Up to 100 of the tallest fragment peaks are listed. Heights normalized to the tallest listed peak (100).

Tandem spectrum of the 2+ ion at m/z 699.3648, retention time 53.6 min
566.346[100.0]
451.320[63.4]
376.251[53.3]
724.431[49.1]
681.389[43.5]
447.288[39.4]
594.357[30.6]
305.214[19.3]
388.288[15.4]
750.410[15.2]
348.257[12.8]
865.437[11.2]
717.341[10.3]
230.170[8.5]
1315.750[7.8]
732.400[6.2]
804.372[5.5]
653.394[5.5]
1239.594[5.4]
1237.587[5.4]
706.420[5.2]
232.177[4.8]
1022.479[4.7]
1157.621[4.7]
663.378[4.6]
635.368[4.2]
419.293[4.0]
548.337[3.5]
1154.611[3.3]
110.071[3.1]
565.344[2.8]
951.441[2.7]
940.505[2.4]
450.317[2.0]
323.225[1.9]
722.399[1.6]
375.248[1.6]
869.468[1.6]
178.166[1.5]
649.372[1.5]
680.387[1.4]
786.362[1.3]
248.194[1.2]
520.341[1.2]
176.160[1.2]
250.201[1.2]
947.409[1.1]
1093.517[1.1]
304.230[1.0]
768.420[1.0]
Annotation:
m/z 305.214: cleaved tag
m/z 348.257: a1
m/z 376.251: b1
m/z 419.293: a2
m/z 447.288: b2
m/z 451.320: y1
m/z 548.337: y2-18
m/z 566.346: y2
m/z 594.357: b3
m/z 653.394: a4
m/z 663.378: b4-18
m/z 681.389: b4
m/z 717.341: y3
m/z 786.362: y4-18
m/z 804.372: y4
m/z 947.409: b6
m/z 951.441: y5
m/z 1022.479: y6
ID: (+304.21)-AAFSC(+47.98)DK(+304.21) - 0.90
Molecular formula: C47[13C]14H98N10[15N]4O20S | Mass error: -0.2 ppm | Share of listed intensity explained: 70% | Bonds covered: 6 of 6 | Measured neutral mass: 1396.715 Da | Stretches of unproven order: none

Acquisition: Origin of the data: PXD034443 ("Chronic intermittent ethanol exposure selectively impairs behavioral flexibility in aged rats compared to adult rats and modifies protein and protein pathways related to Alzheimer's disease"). Biological source: Rattus norvegicus. Protease used: trypsin. Tandem mass spectra were obtained on Q Exactive HF.